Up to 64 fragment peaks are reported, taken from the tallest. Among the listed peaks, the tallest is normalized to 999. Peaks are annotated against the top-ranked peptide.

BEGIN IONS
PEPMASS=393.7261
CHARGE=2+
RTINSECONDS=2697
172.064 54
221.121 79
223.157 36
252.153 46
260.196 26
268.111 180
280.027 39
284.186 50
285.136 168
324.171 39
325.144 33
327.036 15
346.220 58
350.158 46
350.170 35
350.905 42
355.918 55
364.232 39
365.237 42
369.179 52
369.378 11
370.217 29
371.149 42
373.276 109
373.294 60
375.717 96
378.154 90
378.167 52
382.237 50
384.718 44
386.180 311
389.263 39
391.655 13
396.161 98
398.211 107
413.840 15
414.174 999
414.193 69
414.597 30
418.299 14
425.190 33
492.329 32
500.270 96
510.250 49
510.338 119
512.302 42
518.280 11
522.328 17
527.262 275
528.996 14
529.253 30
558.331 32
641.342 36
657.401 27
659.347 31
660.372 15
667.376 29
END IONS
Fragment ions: no assignments
Assignment: no confident match
Neutral mass: 785.438 Da

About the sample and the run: Organism(s): Bos taurus. The study follows proteome changes across preimplantation development of bovine embryos produced in vivo in superovulated, inseminated donor cows. Pools of embryos at successive stages (8-12 cell, morula, compact morula, blastocyst in these runs) were compared by label-free spectral counting, with pairwise comparisons between consecutive stages. Conditions of this sample: strain: Holstein (donor dams); material: pooled embryos; setting: developed in vivo; time: 8-12 cell stage. Protease: trypsin. Instrument for these spectra: timsTOF Pro.